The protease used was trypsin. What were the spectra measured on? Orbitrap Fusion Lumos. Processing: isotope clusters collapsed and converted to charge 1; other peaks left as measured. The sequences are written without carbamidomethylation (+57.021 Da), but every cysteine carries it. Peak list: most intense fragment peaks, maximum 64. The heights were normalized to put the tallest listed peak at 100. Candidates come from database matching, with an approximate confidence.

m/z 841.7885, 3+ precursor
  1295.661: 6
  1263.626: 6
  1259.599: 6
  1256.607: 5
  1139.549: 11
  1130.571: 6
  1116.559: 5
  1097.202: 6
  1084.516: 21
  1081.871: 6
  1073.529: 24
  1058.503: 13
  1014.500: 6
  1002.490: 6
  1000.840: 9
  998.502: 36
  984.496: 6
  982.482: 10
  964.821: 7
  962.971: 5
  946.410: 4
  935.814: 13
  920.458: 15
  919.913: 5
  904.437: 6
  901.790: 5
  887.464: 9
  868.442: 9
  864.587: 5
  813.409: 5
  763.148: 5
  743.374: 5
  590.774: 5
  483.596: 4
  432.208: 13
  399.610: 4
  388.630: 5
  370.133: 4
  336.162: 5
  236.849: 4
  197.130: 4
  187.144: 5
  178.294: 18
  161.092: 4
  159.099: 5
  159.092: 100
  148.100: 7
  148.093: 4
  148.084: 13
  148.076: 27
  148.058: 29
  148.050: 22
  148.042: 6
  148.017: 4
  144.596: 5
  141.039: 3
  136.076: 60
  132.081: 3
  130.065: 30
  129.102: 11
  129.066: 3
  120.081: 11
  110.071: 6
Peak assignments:
187.144 → y3++
984.496 → b9
1002.490 → b18++
129.102 → y1-H2O
110.071 → immonium H
120.081 → immonium F
Assignment: QQAAGIMRQHLNEEGVIQFLLK [60%]